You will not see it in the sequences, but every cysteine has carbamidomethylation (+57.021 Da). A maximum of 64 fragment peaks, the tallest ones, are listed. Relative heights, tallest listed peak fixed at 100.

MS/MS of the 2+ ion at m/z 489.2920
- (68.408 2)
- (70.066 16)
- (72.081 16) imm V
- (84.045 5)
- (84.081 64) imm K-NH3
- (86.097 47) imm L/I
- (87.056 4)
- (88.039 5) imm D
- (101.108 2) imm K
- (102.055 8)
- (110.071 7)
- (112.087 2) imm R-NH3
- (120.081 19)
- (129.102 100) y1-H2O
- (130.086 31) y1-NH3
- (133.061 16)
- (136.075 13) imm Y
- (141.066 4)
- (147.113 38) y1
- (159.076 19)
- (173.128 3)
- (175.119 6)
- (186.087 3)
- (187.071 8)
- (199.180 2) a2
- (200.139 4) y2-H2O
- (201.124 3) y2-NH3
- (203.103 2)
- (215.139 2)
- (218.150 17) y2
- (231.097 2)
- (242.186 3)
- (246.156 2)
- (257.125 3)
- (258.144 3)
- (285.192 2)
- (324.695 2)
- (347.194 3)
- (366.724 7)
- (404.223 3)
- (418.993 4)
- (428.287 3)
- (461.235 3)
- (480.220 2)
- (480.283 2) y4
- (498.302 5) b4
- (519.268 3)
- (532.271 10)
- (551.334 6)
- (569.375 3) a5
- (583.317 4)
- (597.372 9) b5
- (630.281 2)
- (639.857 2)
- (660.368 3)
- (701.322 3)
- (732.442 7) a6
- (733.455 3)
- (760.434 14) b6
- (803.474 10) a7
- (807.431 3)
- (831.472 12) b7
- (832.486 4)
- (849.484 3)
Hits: {"LLRDVYAK": "98%"}
Modified residues: none | Monoisotopic mass: 976.5706 Da | Precursor mass error: -1.1 ppm | Intensity explained: 66% | From protein: DNA-directed RNA polymerase, mitochondrial (POLRMT, O00411) | Species: Homo sapiens | Residues whose order the peaks leave open: L1-D4

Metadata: The study covers Homo sapiens and Mus musculus. The proteins were cleaved with trypsin. Measurements were performed with Q Exactive as the instrument.